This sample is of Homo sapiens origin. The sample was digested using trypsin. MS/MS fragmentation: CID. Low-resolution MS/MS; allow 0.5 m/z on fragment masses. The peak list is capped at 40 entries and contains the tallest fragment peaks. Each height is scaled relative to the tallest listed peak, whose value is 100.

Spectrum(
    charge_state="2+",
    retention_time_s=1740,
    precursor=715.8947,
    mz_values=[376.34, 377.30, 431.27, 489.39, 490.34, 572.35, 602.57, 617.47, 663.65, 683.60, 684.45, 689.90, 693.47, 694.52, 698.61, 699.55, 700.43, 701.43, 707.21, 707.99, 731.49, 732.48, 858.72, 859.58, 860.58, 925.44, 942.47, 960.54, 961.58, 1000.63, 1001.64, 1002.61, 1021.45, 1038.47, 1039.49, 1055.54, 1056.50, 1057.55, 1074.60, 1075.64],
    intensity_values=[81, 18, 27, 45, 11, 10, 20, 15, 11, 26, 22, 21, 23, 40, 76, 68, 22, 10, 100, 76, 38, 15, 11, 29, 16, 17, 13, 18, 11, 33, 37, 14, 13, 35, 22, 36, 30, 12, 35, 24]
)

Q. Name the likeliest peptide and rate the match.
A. NLENTQNQIK(tmt) [99%]

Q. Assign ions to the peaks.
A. 376.34: y1, 377.30: y1 13C, 489.39: y2, 490.34: y2 13C, 572.35: b5, 602.57: y8(2+), 617.47: y3, 707.21: precursor-H2O(2+), 731.49: y4, 732.48: y4 13C, 859.58: y5, 860.58: y5 13C, 925.44: b8-NH3, 942.47: b8, 960.54: y6, 961.58: y6 13C, 1038.47: b9-NH3, 1039.49: b9-NH3 13C, 1055.54: b9, 1056.50: b9 13C, 1074.60: y7, 1075.64: y7 13C

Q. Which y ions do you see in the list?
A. y1, y2, y3, y4, y5, y6, y7 and y8.